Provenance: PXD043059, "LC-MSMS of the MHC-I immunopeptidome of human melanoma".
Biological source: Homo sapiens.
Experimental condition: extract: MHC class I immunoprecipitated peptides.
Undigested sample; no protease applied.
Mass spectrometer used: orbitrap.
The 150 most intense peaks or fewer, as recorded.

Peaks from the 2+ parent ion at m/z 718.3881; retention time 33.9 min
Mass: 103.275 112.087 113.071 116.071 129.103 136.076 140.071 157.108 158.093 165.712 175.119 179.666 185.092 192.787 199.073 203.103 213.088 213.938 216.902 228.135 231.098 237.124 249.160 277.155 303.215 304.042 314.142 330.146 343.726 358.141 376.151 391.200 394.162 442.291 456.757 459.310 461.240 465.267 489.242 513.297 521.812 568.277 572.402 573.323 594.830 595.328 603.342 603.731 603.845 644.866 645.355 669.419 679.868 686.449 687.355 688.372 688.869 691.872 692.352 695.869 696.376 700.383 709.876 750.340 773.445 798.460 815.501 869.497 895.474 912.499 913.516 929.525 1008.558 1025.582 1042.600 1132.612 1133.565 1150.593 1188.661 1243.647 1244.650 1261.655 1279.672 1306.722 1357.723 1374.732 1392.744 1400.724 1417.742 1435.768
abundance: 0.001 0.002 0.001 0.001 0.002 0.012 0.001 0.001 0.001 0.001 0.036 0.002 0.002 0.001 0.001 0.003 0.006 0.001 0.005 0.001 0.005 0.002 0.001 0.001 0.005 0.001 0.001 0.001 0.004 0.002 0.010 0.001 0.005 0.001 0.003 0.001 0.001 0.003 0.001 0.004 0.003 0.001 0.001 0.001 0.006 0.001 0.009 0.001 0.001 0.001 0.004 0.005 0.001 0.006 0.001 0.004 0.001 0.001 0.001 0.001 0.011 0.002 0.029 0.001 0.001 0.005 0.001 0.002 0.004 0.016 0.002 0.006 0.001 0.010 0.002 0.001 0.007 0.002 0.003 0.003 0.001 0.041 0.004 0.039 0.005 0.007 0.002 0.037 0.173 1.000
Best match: ETYLNENLRKR (possible, 60%)
Precursor neutral mass: 1434.762 Da
Fragment ions: R-NH3 immonium (112.09); Y immonium (136.08); y1-H2O+ (157.11); y1-NH3+ (158.09); y1+ (175.12); a2+ (203.10); b2-H2O+ (213.09); b2+ (231.10); y2+ (303.22); y5++ (343.73); b3-H2O+ (376.15); b3+ (394.16); y3-NH3+ (442.29); y7-NH3++ (456.76); y3+ (459.31); y7++ (465.27); b4-H2O+ (489.24); y8-NH3++ (513.30); y8++ (521.81); y4+ (572.40); y9-NH3++ (594.83); y9-NH3++ isotope (595.33); y9++ (603.34); y9++ isotope (603.85); y10-H2O++ (644.87); y10-NH3++ (645.36); y5-NH3+ (669.42); y5+ (686.45); precursor-NH3++ (709.88); b6+ (750.34); y6-NH3+ (798.46); y6+ (815.50); y7-NH3+ (912.50); y7+ (929.53); y8-NH3+ (1025.58); y8+ (1042.60); b9+ (1133.57); y9-NH3+ (1188.66); b10-H2O+ (1243.65); b10-H2O+ isotope (1244.65); b10+ (1261.66); y10+ (1306.72); precursor+ (1435.77)